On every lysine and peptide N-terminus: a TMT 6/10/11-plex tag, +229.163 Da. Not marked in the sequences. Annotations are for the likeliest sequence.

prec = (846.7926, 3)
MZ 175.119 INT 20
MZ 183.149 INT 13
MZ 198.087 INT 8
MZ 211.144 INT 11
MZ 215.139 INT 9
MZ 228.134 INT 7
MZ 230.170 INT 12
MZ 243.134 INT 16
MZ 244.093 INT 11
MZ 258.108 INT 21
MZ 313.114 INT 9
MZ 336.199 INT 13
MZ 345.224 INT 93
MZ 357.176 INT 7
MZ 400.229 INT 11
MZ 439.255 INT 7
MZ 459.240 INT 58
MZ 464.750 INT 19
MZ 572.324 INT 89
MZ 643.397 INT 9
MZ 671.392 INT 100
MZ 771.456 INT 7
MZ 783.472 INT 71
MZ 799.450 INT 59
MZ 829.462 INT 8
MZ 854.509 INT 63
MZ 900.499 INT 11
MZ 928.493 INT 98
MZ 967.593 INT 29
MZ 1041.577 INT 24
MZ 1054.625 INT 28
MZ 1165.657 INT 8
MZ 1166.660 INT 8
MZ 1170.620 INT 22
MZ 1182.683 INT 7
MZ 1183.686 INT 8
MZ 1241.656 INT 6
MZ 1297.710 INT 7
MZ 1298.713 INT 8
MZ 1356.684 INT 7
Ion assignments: y1 at 175.119 | internal-PI-CO at 183.149 | internal-PI at 211.144 | internal-EL-CO at 215.139 | internal-VQ at 228.134 | tag ion at 230.170 | internal-EL at 243.134 | internal-DQ at 244.093 | internal-QE at 258.108 | y3 at 345.224 | internal-VQE at 357.176 | internal-PIID at 439.255 | b2 at 459.240 | b3 at 572.324 | a4 at 643.397 | b4 at 671.392 | a5 at 771.456 | y7 at 783.472 | b5 at 799.450 | y8 at 854.509 | a6 at 900.499 | b6 at 928.493 | y9 at 967.593 | b7 at 1041.577 | y10 at 1054.625 | y11-NH3 at 1165.657 | y11-NH3+i at 1166.660 | b8 at 1170.620 | y11 at 1182.683 | y11+i at 1183.686 | b9 at 1241.656 | y12 at 1297.710 | y12+i at 1298.713 | b10 at 1356.684
Call: NDIVQELEADQSIAPIIDGIR (confidence 0.99)
Mods: only the fixed ones; Elemental formula: C107[13C]4H185N28[15N]O38; Error: +0.8 ppm; Explained intensity: 93%; Bond coverage: 15 of 20; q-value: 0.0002; Species: Drosophila melanogaster; Measured neutral mass: 2537.356 Da; Order taken from the database: N1-D2, P15-D18, G19-I20

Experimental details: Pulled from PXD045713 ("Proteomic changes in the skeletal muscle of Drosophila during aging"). Origin (species): Drosophila melanogaster. Sample details: run type: fraction series; strain: w1118; material: thorax (skeletal muscle), male; mixed conditions: age 1 week and 8 weeks; fraction: 8. Proteins were subjected to digestion with trypsin. The measurements used Orbitrap Fusion as the mass spectrometer and HCD for fragmentation.